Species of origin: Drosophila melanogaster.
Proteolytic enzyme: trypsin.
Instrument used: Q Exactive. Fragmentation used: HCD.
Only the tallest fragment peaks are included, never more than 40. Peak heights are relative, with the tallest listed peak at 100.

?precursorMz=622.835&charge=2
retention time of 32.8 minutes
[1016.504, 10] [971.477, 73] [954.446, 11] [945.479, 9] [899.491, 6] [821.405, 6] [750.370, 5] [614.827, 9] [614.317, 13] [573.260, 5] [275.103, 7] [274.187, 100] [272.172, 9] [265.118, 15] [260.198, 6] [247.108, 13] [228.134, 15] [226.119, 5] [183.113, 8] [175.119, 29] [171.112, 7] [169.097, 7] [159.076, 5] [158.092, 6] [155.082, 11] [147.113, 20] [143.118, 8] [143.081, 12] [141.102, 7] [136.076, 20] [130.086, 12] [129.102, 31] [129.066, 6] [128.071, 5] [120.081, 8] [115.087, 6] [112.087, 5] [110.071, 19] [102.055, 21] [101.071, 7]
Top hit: RLESLQEDVR
Confidence: possible
Neutral mass: 1243.655 Da
Explained peaks:
274.19	y2
971.48	b8
175.12	y1
102.06	immonium E
614.32	precursor-17^2
954.45	b8-17
101.07	immonium Q
158.09	y1-17
112.09	immonium R-17